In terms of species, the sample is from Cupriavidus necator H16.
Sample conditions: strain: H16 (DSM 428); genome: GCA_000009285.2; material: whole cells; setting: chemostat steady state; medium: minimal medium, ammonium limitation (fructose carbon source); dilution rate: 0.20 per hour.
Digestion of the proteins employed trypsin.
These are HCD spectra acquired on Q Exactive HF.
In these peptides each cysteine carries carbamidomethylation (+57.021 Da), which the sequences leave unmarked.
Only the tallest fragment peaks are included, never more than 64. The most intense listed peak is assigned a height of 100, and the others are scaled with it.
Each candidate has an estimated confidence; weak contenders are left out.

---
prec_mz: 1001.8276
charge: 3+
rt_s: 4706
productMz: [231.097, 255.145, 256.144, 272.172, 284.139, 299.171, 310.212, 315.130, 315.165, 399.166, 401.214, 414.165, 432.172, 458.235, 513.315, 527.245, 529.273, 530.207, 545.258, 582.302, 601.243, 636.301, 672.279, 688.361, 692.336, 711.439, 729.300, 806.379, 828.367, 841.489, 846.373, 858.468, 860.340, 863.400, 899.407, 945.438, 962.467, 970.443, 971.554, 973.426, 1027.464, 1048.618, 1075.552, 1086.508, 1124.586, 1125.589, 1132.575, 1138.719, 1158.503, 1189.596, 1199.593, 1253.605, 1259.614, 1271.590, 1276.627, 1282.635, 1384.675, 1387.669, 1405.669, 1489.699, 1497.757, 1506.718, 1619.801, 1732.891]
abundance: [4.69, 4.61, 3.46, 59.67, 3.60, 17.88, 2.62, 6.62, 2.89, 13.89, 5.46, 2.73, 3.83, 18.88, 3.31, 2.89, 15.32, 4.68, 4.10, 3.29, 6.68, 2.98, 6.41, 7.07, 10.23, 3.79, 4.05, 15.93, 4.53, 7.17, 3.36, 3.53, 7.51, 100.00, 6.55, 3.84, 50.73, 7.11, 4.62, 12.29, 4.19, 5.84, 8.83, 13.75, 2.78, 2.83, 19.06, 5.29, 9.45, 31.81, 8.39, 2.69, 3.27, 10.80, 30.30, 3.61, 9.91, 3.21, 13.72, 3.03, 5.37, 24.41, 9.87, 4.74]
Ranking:
1. GLQPWDMAAGMLLITESGGLVGNYAGEPR, probability 99%
Modifications: none; Monoisotopic mass: 3002.4630 Da; Precursor error: -0.7 ppm; Source protein: Inositol-1-monophosphatase (suhB, Q0KCB6); Taxon: Cupriavidus necator; Observed mass: 3002.461 Da; Order taken from the database: G1-Q3, P4-W5, D6-M7, P28-R29
Marked peaks: [(272.17, "y(2)"), (401.21, "y(3)"), (458.24, "y(4)"), (529.27, "y(5)"), (692.34, "y(6)"), (806.38, "y(7)"), (863.40, "y(8)"), (962.47, "y(9)"), (1075.55, "y(10)"), (1132.58, "y(11)"), (1189.60, "y(12)"), (1276.63, "y(13)"), (1405.67, "y(14)"), (1506.72, "y(15)"), (1619.80, "y(16)"), (1732.89, "y(17)"), (299.17, "b(3)"), (582.30, "b(5)"), (828.37, "b(7)"), (899.41, "b(8)"), (970.44, "b(9)"), (1027.46, "b(10)"), (1158.50, "b(11)"), (1271.59, "b(12)"), (1384.68, "b(13)"), (1497.76, "b(14)"), (255.15, "y(2)-NH3"), (846.37, "y(8)-NH3"), (945.44, "y(9)-NH3"), (1387.67, "y(14)-H2O"), (1489.70, "y(15)-NH3"), (231.10, "internal TE"), (256.14, "internal PW-CO"), (284.14, "internal PW"), (315.17, "internal SGGL"), (399.17, "internal PWD"), (530.21, "internal PWDM"), (601.24, "internal PWDMA"), (672.28, "internal PWDMAA")]